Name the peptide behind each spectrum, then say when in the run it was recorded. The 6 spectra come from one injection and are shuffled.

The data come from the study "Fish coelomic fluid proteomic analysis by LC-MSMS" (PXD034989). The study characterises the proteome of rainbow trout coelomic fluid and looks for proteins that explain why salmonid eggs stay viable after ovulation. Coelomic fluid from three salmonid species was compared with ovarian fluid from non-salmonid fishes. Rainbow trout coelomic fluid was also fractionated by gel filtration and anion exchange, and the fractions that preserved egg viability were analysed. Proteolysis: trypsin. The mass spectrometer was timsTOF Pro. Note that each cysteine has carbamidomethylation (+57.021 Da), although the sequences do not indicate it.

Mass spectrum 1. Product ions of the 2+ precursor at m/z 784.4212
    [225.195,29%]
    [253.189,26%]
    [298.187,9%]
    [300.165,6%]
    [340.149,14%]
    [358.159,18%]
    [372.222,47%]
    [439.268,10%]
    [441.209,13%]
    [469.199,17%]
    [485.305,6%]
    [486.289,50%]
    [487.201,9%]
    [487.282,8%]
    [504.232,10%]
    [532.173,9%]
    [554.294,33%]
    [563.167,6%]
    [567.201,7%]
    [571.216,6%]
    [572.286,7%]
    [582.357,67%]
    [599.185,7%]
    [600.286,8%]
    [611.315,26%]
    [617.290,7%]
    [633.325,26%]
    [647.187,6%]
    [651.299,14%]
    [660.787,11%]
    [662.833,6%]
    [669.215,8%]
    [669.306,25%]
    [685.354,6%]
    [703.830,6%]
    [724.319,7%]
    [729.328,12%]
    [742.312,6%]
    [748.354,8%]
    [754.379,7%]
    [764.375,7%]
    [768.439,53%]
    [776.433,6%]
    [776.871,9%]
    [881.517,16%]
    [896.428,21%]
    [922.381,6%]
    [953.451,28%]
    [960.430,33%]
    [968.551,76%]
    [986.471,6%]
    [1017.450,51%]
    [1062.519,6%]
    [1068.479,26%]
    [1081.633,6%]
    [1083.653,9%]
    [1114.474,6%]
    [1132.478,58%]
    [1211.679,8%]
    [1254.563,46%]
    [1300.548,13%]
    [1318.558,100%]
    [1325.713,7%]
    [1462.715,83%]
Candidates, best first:
1) ELDEISLWPLPQK (confidence 0.99)
Labelled peaks:
    [225.195,29%] ?
    [253.189,26%] ?
    [298.187,9%] ?
    [300.165,6%] ?
    [340.149,14%] b3-H2O
    [358.159,18%] b3
    [372.222,47%] y3
    [439.268,10%] ?
    [441.209,13%] ?
    [469.199,17%] ?
    [485.305,6%] y4
    [486.289,50%] ?
    [487.201,9%] b4
    [487.282,8%] ?
    [504.232,10%] ?
    [532.173,9%] ?
    [554.294,33%] ?
    [563.167,6%] ?
    [567.201,7%] ?
    [571.216,6%] ?
    [572.286,7%] a5
    [582.357,67%] y5
    [599.185,7%] ?
    [600.286,8%] b5
    [611.315,26%] ?
    [617.290,7%] ?
    [633.325,26%] ?
    [647.187,6%] ?
    [651.299,14%] ?
    [660.787,11%] ?
    [662.833,6%] ?
    [669.215,8%] ?
    [669.306,25%] b6-H2O
    [685.354,6%] ?
    [703.830,6%] ?
    [724.319,7%] ?
    [729.328,12%] ?
    [742.312,6%] ?
    [748.354,8%] ?
    [754.379,7%] ?
    [764.375,7%] ?
    [768.439,53%] y6
    [776.433,6%] ?
    [776.871,9%] ?
    [881.517,16%] y7
    [896.428,21%] ?
    [922.381,6%] ?
    [953.451,28%] ?
    [960.430,33%] ?
    [968.551,76%] y8
    [986.471,6%] b8
    [1017.450,51%] ?
    [1062.519,6%] ?
    [1068.479,26%] ?
    [1081.633,6%] y9
    [1083.653,9%] ?
    [1114.474,6%] ?
    [1132.478,58%] ?
    [1211.679,8%] ?
    [1254.563,46%] ?
    [1300.548,13%] ?
    [1318.558,100%] ?
    [1325.713,7%] y11
    [1462.715,83%] ?
Retention time: 83.7 min

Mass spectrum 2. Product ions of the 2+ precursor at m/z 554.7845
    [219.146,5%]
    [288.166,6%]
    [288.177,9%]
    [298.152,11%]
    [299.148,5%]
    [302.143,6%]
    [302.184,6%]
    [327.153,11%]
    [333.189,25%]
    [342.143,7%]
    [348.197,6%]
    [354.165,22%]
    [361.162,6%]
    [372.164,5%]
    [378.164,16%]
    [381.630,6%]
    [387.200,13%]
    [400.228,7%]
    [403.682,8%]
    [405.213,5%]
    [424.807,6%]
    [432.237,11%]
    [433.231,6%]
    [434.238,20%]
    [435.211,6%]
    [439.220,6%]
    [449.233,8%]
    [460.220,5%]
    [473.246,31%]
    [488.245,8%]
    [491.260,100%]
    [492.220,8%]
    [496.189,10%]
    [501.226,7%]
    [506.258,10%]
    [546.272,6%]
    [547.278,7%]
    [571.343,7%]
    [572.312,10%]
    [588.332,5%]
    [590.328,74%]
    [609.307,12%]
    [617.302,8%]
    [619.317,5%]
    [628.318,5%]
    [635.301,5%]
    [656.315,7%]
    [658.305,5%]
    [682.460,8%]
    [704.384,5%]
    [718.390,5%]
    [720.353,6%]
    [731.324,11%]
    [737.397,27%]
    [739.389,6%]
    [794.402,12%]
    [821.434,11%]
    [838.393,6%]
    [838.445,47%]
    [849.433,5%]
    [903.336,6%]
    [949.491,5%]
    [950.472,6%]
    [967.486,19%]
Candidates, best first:
1) [Acetyl]-VETFVGTWK (confidence 0.99)
Labelled peaks:
    [219.146,5%] ?
    [288.166,6%] ?
    [288.177,9%] ?
    [298.152,11%] ?
    [299.148,5%] ?
    [302.143,6%] ?
    [302.184,6%] ?
    [327.153,11%] ?
    [333.189,25%] y2
    [342.143,7%] ?
    [348.197,6%] ?
    [354.165,22%] b3-H2O
    [361.162,6%] ?
    [372.164,5%] ?
    [378.164,16%] internal ETF
    [381.630,6%] ?
    [387.200,13%] ?
    [400.228,7%] ?
    [403.682,8%] ?
    [405.213,5%] internal TFVG
    [424.807,6%] ?
    [432.237,11%] ?
    [433.231,6%] ?
    [434.238,20%] y3
    [435.211,6%] ?
    [439.220,6%] ?
    [449.233,8%] ?
    [460.220,5%] ?
    [473.246,31%] y4-H2O
    [488.245,8%] ?
    [491.260,100%] y4
    [492.220,8%] ?
    [496.189,10%] ?
    [501.226,7%] ?
    [506.258,10%] ?
    [546.272,6%] prec-NH3++
    [547.278,7%] ?
    [571.343,7%] ?
    [572.312,10%] y5-H2O
    [588.332,5%] ?
    [590.328,74%] y5
    [609.307,12%] ?
    [617.302,8%] ?
    [619.317,5%] ?
    [628.318,5%] ?
    [635.301,5%] ?
    [656.315,7%] ?
    [658.305,5%] ?
    [682.460,8%] ?
    [704.384,5%] ?
    [718.390,5%] ?
    [720.353,6%] ?
    [731.324,11%] ?
    [737.397,27%] y6
    [739.389,6%] ?
    [794.402,12%] ?
    [821.434,11%] ?
    [838.393,6%] ?
    [838.445,47%] y7
    [849.433,5%] ?
    [903.336,6%] ?
    [949.491,5%] ?
    [950.472,6%] ?
    [967.486,19%] y8
Retention time: 81.6 min

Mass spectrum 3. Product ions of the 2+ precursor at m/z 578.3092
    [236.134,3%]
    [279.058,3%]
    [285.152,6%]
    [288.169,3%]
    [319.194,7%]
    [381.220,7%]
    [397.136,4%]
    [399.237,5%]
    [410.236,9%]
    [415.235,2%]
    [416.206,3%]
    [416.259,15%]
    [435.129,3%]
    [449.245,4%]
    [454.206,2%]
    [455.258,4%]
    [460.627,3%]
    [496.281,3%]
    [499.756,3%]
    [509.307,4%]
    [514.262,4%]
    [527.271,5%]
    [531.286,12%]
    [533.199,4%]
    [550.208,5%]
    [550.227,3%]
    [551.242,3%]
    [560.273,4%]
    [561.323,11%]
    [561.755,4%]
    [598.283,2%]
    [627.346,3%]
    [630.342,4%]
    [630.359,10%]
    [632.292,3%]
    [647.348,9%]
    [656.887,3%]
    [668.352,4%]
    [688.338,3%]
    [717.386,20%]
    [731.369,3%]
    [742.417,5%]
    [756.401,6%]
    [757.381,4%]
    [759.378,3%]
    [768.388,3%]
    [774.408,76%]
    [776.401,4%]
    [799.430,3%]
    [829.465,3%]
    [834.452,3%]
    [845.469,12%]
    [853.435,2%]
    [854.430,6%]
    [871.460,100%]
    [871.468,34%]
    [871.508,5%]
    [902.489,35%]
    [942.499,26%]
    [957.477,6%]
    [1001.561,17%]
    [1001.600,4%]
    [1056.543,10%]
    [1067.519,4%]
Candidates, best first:
1) VNAPGSVDQLR (confidence 0.99)
Labelled peaks:
    [236.134,3%] ?
    [279.058,3%] ?
    [285.152,6%] b3
    [288.169,3%] ?
    [319.194,7%] ?
    [381.220,7%] ?
    [397.136,4%] ?
    [399.237,5%] y3-NH3
    [410.236,9%] ?
    [415.235,2%] ?
    [416.206,3%] ?
    [416.259,15%] y3
    [435.129,3%] ?
    [449.245,4%] ?
    [454.206,2%] ?
    [455.258,4%] ?
    [460.627,3%] ?
    [496.281,3%] ?
    [499.756,3%] ?
    [509.307,4%] ?
    [514.262,4%] y4-NH3
    [527.271,5%] ?
    [531.286,12%] y4
    [533.199,4%] ?
    [550.208,5%] ?
    [550.227,3%] ?
    [551.242,3%] ?
    [560.273,4%] ?
    [561.323,11%] ?
    [561.755,4%] ?
    [598.283,2%] ?
    [627.346,3%] ?
    [630.342,4%] ?
    [630.359,10%] y5
    [632.292,3%] ?
    [647.348,9%] ?
    [656.887,3%] ?
    [668.352,4%] ?
    [688.338,3%] ?
    [717.386,20%] y6
    [731.369,3%] ?
    [742.417,5%] ?
    [756.401,6%] y7-H2O
    [757.381,4%] y7-NH3
    [759.378,3%] ?
    [768.388,3%] ?
    [774.408,76%] y7
    [776.401,4%] ?
    [799.430,3%] ?
    [829.465,3%] ?
    [834.452,3%] ?
    [845.469,12%] ?
    [853.435,2%] ?
    [854.430,6%] y8-NH3
    [871.460,100%] y8
    [871.468,34%] ?
    [871.508,5%] ?
    [902.489,35%] ?
    [942.499,26%] y9
    [957.477,6%] ?
    [1001.561,17%] ?
    [1001.600,4%] ?
    [1056.543,10%] y10
    [1067.519,4%] ?
Retention time: 30.2 min

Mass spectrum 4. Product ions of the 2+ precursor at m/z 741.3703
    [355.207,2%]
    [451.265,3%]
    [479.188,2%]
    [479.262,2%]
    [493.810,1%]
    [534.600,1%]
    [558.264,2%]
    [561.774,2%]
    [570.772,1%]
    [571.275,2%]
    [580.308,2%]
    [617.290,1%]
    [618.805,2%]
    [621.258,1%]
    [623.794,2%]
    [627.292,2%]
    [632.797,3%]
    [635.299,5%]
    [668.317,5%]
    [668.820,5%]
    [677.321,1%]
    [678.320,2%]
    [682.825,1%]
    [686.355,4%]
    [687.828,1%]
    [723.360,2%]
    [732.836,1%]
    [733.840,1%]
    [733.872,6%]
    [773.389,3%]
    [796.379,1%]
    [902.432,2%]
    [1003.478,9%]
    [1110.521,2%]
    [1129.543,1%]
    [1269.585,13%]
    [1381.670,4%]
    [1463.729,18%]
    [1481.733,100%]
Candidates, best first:
1) VLEHTESPSFHAK (confidence 0.99)
Labelled peaks:
    [355.207,2%] y3
    [451.265,3%] a4
    [479.188,2%] ?
    [479.262,2%] b4
    [493.810,1%] ?
    [534.600,1%] ?
    [558.264,2%] ?
    [561.774,2%] ?
    [570.772,1%] y10++
    [571.275,2%] y10++ M+1
    [580.308,2%] b5
    [617.290,1%] ?
    [618.805,2%] ?
    [621.258,1%] ?
    [623.794,2%] b11-H2O++
    [627.292,2%] ?
    [632.797,3%] b11++
    [635.299,5%] y11++
    [668.317,5%] b12++
    [668.820,5%] b12++ M+1
    [677.321,1%] ?
    [678.320,2%] ?
    [682.825,1%] y12-H2O++
    [686.355,4%] y6
    [687.828,1%] ?
    [723.360,2%] ?
    [732.836,1%] ?
    [733.840,1%] ?
    [733.872,6%] ?
    [773.389,3%] y7
    [796.379,1%] b7
    [902.432,2%] y8
    [1003.478,9%] y9
    [1110.521,2%] ?
    [1129.543,1%] ?
    [1269.585,13%] y11
    [1381.670,4%] ?
    [1463.729,18%] ?
    [1481.733,100%] prec
Retention time: 15.2 min

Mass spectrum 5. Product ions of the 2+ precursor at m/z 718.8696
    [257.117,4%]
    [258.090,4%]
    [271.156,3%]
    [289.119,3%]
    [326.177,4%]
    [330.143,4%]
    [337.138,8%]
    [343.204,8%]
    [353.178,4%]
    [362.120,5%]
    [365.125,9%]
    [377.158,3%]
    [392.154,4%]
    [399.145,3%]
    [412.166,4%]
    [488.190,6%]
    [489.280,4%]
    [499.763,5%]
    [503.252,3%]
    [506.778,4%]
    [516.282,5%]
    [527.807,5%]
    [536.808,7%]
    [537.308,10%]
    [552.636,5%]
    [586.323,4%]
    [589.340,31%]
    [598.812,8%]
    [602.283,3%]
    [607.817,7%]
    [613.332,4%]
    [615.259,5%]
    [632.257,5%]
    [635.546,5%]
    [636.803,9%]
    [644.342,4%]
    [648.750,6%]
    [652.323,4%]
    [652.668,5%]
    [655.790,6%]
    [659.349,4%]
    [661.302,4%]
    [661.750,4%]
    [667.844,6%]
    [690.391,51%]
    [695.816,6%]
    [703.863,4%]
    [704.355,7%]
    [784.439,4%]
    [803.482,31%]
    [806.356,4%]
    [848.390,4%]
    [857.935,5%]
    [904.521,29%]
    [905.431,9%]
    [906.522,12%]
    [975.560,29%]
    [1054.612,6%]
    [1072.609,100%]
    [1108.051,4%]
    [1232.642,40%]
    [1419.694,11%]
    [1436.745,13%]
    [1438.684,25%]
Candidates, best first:
1) GFCPATLTFVPAR (confidence 0.99)
Labelled peaks:
    [257.117,4%] ?
    [258.090,4%] internal CP
    [271.156,3%] ?
    [289.119,3%] ?
    [326.177,4%] y3-NH3
    [330.143,4%] ?
    [337.138,8%] ?
    [343.204,8%] y3
    [353.178,4%] ?
    [362.120,5%] ?
    [365.125,9%] b3
    [377.158,3%] ?
    [392.154,4%] ?
    [399.145,3%] ?
    [412.166,4%] ?
    [488.190,6%] ?
    [489.280,4%] ?
    [499.763,5%] ?
    [503.252,3%] ?
    [506.778,4%] ?
    [516.282,5%] ?
    [527.807,5%] y10-H2O++
    [536.808,7%] y10++
    [537.308,10%] y10++ M+1
    [552.636,5%] ?
    [586.323,4%] ?
    [589.340,31%] y5
    [598.812,8%] ?
    [602.283,3%] ?
    [607.817,7%] y11-H2O++
    [613.332,4%] ?
    [615.259,5%] ?
    [632.257,5%] ?
    [635.546,5%] ?
    [636.803,9%] ?
    [644.342,4%] ?
    [648.750,6%] ?
    [652.323,4%] ?
    [652.668,5%] ?
    [655.790,6%] ?
    [659.349,4%] ?
    [661.302,4%] ?
    [661.750,4%] ?
    [667.844,6%] ?
    [690.391,51%] y6
    [695.816,6%] ?
    [703.863,4%] ?
    [704.355,7%] ?
    [784.439,4%] ?
    [803.482,31%] y7
    [806.356,4%] ?
    [848.390,4%] b8
    [857.935,5%] ?
    [904.521,29%] y8
    [905.431,9%] ?
    [906.522,12%] ?
    [975.560,29%] y9
    [1054.612,6%] y10-H2O
    [1072.609,100%] y10
    [1108.051,4%] ?
    [1232.642,40%] y11
    [1419.694,11%] ?
    [1436.745,13%] ?
    [1438.684,25%] ?
Retention time: 70.9 min

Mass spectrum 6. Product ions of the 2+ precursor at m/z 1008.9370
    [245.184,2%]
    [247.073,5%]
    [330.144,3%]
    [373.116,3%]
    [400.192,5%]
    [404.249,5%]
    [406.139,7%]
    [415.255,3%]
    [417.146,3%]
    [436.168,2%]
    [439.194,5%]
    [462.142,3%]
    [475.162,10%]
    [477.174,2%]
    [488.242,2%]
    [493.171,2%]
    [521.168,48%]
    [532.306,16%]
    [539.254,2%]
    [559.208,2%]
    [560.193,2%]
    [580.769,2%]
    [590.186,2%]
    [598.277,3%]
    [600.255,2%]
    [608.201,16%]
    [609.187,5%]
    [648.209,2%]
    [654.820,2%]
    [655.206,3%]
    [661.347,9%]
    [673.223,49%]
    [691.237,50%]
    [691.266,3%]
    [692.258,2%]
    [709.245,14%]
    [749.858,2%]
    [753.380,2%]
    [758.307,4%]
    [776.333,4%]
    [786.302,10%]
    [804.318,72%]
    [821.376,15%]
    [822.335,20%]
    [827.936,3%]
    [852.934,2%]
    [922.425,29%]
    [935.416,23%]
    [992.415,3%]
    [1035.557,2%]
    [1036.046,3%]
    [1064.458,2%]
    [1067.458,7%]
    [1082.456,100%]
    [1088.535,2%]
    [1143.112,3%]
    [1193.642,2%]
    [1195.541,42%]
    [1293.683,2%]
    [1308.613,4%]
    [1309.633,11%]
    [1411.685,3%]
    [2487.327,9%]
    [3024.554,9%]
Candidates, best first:
1) [Gln->pyro-Glu]-QYMDSTLICTCEGASGIK (confidence 0.99)
Labelled peaks:
    [245.184,2%] ?
    [247.073,5%] internal MD
    [330.144,3%] ?
    [373.116,3%] ?
    [400.192,5%] ?
    [404.249,5%] y4
    [406.139,7%] b3
    [415.255,3%] internal STLI
    [417.146,3%] ?
    [436.168,2%] ?
    [439.194,5%] ?
    [462.142,3%] ?
    [475.162,10%] ?
    [477.174,2%] ?
    [488.242,2%] ?
    [493.171,2%] a4
    [521.168,48%] b4
    [532.306,16%] y6
    [539.254,2%] ?
    [559.208,2%] ?
    [560.193,2%] ?
    [580.769,2%] ?
    [590.186,2%] b5-H2O
    [598.277,3%] y11++
    [600.255,2%] ?
    [608.201,16%] b5
    [609.187,5%] ?
    [648.209,2%] ?
    [654.820,2%] y12++
    [655.206,3%] ?
    [661.347,9%] y7
    [673.223,49%] ?
    [691.237,50%] b6-H2O
    [691.266,3%] ?
    [692.258,2%] ?
    [709.245,14%] b6
    [749.858,2%] ?
    [753.380,2%] ?
    [758.307,4%] ?
    [776.333,4%] ?
    [786.302,10%] ?
    [804.318,72%] b7-H2O
    [821.376,15%] y8
    [822.335,20%] b7
    [827.936,3%] ?
    [852.934,2%] ?
    [922.425,29%] y9
    [935.416,23%] b8
    [992.415,3%] ?
    [1035.557,2%] ?
    [1036.046,3%] ?
    [1064.458,2%] y10-H2O
    [1067.458,7%] ?
    [1082.456,100%] y10
    [1088.535,2%] ?
    [1143.112,3%] ?
    [1193.642,2%] ?
    [1195.541,42%] y11
    [1293.683,2%] ?
    [1308.613,4%] y12
    [1309.633,11%] ?
    [1411.685,3%] ?
    [2487.327,9%] ?
    [3024.554,9%] ?
Retention time: 74.3 min